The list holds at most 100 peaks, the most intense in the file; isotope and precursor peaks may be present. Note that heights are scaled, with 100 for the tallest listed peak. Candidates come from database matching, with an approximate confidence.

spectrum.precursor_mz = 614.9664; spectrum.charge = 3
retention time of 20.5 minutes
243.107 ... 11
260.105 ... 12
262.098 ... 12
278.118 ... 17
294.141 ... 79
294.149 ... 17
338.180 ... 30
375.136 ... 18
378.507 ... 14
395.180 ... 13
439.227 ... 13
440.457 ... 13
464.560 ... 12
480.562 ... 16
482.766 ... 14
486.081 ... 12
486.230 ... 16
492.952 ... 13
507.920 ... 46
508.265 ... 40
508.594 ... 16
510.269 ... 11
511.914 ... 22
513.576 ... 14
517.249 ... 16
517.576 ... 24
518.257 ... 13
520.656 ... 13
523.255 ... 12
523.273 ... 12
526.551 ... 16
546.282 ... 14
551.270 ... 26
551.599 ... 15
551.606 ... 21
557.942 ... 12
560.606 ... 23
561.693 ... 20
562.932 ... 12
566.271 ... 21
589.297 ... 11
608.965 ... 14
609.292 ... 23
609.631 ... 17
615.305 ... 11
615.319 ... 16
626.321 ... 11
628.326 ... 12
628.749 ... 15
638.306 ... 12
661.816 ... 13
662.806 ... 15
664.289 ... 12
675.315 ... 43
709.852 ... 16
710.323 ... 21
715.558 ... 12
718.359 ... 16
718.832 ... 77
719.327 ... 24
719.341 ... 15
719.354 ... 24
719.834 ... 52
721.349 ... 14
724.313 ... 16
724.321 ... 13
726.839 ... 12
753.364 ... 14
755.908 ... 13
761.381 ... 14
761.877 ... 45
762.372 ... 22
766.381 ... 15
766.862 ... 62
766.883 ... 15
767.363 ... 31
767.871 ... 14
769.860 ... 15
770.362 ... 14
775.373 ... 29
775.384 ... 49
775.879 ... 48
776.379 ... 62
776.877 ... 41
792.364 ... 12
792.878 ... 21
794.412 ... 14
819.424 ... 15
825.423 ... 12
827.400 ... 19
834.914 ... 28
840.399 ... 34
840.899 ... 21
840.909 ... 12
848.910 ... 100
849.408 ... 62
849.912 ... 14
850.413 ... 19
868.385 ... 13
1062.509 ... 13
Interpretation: SLHTAHATKDMENLFQ (confidence 0.99)
Modified residues: none
Elemental formula: C79H123N23O26S
Theoretical neutral mass: 1841.8730 Da
Mass error: +2.4 ppm
Bond coverage: 9 of 15
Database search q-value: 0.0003
Protein: ATP-dependent (S)-NAD(P)H-hydrate dehydratase (Naxd, Q9CZ42)
Residues: 36-51
Neutral mass: 1841.877 Da
Peak labels: {"294.15": "y2", "338.18": "b3", "375.14": "int MEN", "439.23": "b4", "510.27": "b5", "523.26": "b10-NH3^2", "608.97": "precursor-H2O^3", "609.29": "precursor-NH3^3", "609.63": "precursor-NH3^3 M+1", "661.82": "b12^2", "710.32": "b13-NH3^2", "718.36": "b7", "718.83": "b13^2", "719.33": "b13^2 M+1", "753.36": "y13^2", "766.38": "b14-H2O^2", "766.86": "b14-NH3^2", "766.88": "b14-H2O^2 M+1", "767.36": "b14-NH3^2 M+1", "767.87": "b14-NH3^2 M+2", "775.37": "b14^2", "775.88": "b14^2 M+1", "776.38": "b14^2 M+2", "776.88": "b14^2 M+3", "819.42": "b8", "840.40": "b15-NH3^2", "840.90": "b15-NH3^2 M+1", "848.91": "b15^2", "849.41": "b15^2 M+1", "849.91": "b15^2 M+2", "850.41": "b15^2 M+3"}

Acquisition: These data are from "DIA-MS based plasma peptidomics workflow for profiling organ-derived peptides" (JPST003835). Organism(s): Mus musculus. Protease: none. MS/MS acquired on timsTOF HT.